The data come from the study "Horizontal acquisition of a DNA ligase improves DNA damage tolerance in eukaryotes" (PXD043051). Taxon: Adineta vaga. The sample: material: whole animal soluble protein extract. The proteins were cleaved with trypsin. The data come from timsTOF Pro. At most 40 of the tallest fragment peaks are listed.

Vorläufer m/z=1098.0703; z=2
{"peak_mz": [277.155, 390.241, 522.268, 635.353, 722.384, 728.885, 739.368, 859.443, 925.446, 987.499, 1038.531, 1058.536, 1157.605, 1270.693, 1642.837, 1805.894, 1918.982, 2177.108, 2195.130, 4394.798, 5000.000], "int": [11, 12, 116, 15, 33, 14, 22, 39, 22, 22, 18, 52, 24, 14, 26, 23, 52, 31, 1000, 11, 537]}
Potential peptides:
  YILYGEWVVAQHSIPYTR - 90%
Elemental formula: C105H151N25O27
Theoretical neutral mass: 2194.1211 Da
Matched intensity: 57%
Bonds covered: 5 of 17
Precursor neutral mass: 2194.126 Da
Residues whose order the peaks leave open: Y1-I2, G5-E6, V8-R18
Fragment assignments: [(2195.130, "prec"), (1918.982, "y16"), (1642.837, "y14"), (1805.894, "y15"), (925.446, "b7"), (739.368, "b6"), (1270.693, "y11"), (728.885, "y12^2+"), (390.241, "b3"), (277.155, "b2")]